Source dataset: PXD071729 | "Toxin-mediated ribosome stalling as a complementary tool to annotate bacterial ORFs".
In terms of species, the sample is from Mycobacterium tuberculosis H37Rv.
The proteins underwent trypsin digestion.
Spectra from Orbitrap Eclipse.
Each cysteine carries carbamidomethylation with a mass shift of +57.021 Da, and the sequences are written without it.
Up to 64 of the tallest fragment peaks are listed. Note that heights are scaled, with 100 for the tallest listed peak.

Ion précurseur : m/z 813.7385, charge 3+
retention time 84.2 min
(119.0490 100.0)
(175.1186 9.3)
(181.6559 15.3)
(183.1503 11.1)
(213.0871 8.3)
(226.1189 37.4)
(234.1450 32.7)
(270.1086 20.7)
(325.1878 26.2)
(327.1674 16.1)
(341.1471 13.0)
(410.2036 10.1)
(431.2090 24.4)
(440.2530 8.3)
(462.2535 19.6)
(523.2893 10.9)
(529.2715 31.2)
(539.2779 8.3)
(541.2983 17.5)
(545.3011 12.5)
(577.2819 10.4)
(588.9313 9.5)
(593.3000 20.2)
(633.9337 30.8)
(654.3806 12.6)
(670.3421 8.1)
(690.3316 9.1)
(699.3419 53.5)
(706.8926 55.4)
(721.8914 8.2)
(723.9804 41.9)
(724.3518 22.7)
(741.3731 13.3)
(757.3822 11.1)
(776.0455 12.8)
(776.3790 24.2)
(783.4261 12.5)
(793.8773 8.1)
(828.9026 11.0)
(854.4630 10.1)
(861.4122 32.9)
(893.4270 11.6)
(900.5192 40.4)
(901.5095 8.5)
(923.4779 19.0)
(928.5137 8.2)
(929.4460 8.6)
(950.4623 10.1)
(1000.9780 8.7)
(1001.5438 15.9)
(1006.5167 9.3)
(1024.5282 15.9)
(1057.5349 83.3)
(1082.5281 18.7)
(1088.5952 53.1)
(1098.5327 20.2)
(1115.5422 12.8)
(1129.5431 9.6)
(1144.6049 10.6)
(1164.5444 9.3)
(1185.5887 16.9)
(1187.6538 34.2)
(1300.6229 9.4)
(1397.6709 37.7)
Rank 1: IPTGATIEASTPDGAPVHFDVESK
Estimated probability: 99%
Also possible: none
PTMs: none
Formula: C107H167N27O38
Calculated mass: 2438.1965 Da
Mass error: -1.2 ppm
Bond coverage: 15 of 23
Protein's organism: Mycobacterium tuberculosis
Observed mass: 2438.194 Da
Order not shown by the fragments: P2-A5, S10-T11, G14-A15, P16-V17, V21-E22, S23-K24
Annotation: 1057.5349 (y9); 699.3419 (y13 2+); 1397.6709 (y13); 226.1189 (GAP internal); 861.4122 (y7); 234.1450 (y2); 529.2715 (y9 2+); 325.1878 (GAPV internal); 431.2090 (y7 2+); 776.3790 (y23 3+ iso1); 724.3518 (y6); 270.1086 (PDG internal); 593.3000 (y11 2+); 462.2535 (y4); 923.4779 (b10-H2O); 541.2983 (b6); 1185.5887 (y11); 327.1674 (PTGA internal); 1024.5282 (b11-H2O); 341.1471 (PDGA internal); 776.0455 (y23 3+); 654.3806 (b7); 783.4261 (b8); 893.4270 (y17 2+); 183.1503 (a2); 828.9026 (y16 2+); 523.2893 (b6-H2O); 577.2819 (y5); 854.4630 (b9); 1300.6229 (y12); 690.3316 (y13-H2O 2+); 213.0871 (PD internal); 440.2530 (b5)